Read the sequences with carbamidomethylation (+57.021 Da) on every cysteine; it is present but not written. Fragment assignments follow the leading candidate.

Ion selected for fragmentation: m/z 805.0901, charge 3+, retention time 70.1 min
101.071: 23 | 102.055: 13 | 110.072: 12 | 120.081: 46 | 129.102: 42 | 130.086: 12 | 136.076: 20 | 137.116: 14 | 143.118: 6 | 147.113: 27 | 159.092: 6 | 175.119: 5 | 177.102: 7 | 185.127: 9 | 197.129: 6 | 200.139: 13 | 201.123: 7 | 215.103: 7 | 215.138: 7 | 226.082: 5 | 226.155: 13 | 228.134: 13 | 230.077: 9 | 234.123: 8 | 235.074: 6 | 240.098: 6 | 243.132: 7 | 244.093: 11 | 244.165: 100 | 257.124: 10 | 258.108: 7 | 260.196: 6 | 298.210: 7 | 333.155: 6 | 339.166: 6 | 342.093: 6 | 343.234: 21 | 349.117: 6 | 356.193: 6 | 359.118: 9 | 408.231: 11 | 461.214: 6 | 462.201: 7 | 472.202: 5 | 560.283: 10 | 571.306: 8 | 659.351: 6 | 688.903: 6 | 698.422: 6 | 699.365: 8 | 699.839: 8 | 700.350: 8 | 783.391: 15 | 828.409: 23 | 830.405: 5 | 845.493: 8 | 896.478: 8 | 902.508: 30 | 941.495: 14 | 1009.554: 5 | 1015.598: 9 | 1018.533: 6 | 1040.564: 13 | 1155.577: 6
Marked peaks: 147.11 y1 +K; 244.17 y2 +P; 343.23 y3 +V; 698.42 y6 +QQV; 845.49 y7 +F; 902.51 y8 +G; 1015.60 y9 +L; 571.31 b5; 699.37 b6 +Q; 828.41 b7 +E; 941.50 b8 +L; 1040.56 b9 +V; 1155.58 b10 +D; 699.84 b12^2+ +NE; 129.10 y1-18; 130.09 y1-17; 226.16 y2-18; 197.13 internal VP; 200.14 internal VQ-28; 215.10 internal DV; 215.14 internal EL-28; 226.08 internal NE-18; 228.13 internal VQ; 230.08 internal DN; 240.10 internal QE-18; 243.13 internal EL; 244.09 internal NE; 257.12 internal QQ; 258.11 internal QE; 333.16 internal GFQ; 356.19 internal QQV; 359.12 internal DNE; 461.21 internal GFQQ; 472.20 internal EDVQ; 101.07 imm. Q; 102.06 imm. E; 120.08 imm. F
Best match: KVEDVQELVDNELGFQQVVPK (confidence 0.99)
Formula: C107H173N27O36
Calculated monoisotopic mass: 2412.2537 Da
Mass error: -2.1 ppm
Explained intensity: 72%
Protein match: N-acetyltransferase ESCO2 (ESCO2, Q56NI9)
Organism: Homo sapiens

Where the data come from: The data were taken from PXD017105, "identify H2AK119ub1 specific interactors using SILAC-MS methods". This sample is of Homo sapiens origin. The study seeks nuclear proteins that bind specifically to nucleosomes carrying H2A lysine 119 monoubiquitination. Immobilised unmodified H2A or H2AK119ub1 mononucleosomes were incubated with SILAC light or heavy 293T nuclear extracts, and the pull-downs were combined and analysed in forward and label-swapped reverse experiments, each in duplicate. SILAC-labelled 293T nuclear extract; pull-down with biotinylated H2A or H2AK119ub1 mononucleosomes on streptavidin beads; light and heavy eluates combined, in-gel digested; nano-LC-MS/MS on Easy nLC 1000 with Q Exactive. Proteins were digested with trypsin. The instrument in this experiment was Q Exactive; ions were fragmented by HCD.